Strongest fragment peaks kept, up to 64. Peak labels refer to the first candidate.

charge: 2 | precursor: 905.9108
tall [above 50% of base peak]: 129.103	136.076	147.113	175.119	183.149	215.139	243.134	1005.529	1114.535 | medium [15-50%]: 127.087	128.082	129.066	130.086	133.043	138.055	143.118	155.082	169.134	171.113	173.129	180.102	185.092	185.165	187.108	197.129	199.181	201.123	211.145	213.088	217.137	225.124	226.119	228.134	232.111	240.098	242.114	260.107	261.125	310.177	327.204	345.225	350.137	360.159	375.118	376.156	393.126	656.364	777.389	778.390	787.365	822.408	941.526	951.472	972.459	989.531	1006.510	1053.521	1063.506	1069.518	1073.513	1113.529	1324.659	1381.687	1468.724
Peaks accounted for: {"147.113": "y1 +K", "310.177": "y2 +Y", "787.365": "y6", "1063.506": "y8 +YI", "393.126": "b3 +MTC[Carbamidomethyl]", "129.103": "y1-H2O", "130.086": "y1-NH3", "375.118": "b3-H2O", "133.043": "imm. C(cam)", "136.076": "imm. Y"}
Ranked matches:
1. MTC[Carbamidomethyl]VQQYINSEFYK 90%
Molecular formula: C80H119N19O25S2; Precursor mass error: +0.3 ppm; Share of listed intensity explained: 20%; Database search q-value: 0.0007; Taxon: Caenorhabditis elegans; Neutral mass: 1809.807 Da; Stretches of unproven order: M1-C3, V4-Q6, Y7-I8, N9-F12

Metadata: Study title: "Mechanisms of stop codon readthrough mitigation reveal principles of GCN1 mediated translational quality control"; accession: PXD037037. The study covers Caenorhabditis elegans and Homo sapiens. Peptides were produced with trypsin as the protease. MS2 spectra: HCD, acquired on Q Exactive HF.